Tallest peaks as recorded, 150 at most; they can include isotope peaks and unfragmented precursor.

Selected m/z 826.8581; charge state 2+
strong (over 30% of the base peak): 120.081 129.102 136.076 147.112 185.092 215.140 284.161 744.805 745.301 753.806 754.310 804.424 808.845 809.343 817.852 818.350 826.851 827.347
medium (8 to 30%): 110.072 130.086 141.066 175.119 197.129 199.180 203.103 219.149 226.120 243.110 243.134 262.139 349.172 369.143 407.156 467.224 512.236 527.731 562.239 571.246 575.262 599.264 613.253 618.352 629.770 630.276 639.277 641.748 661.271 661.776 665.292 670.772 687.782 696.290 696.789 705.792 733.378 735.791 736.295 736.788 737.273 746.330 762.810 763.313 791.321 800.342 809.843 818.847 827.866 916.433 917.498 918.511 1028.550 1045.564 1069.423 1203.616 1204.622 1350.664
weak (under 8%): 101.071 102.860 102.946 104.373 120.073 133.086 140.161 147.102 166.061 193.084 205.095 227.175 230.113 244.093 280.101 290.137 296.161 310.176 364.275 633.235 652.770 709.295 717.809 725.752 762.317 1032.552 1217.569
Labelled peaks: 147.112 -> y1 +K, 262.139 -> y2 +D, 349.172 -> y3 +S, 512.236 -> y4 +Y, 599.264 -> y5 +S, 746.330 -> y6 +F, 916.433 -> y8 +AV, 1069.423 -> y9 +D(+37.95), 613.253 -> y11++ +GV, 705.792 -> y13++ +AN, 243.134 -> b2 +EL, 737.273 -> b7, 129.102 -> y1-H2O, 130.086 -> y1-NH3, 661.271 -> y12-H2O++, 296.161 -> b3-H2O, 467.224 -> b5-H2O, 215.140 -> a2, 817.852 -> parent-H2O++, 826.851 -> parent++, 243.110 -> internal ANG, 120.081 -> immonium F, 136.076 -> immonium Y, 661.776 -> y12-H2O++ isotope, 818.350 -> parent-H2O++ isotope, 818.847 -> parent-H2O++ 2nd isotope, 827.347 -> parent++ isotope
Proposed peptides:
- ELANGVDAVFSYSDK and a calcium ion in place of two protons (+37.947 Da), position not fixed by the fragments (90%)
Measured neutral mass: 1651.702 Da

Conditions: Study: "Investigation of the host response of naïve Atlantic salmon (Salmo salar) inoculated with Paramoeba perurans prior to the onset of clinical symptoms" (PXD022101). Sampled organism(s): Salmo salar. Conditions of this sample: material: blood serum. Digestion enzyme: trypsin. Instrument: Q Exactive (fragmentation by HCD).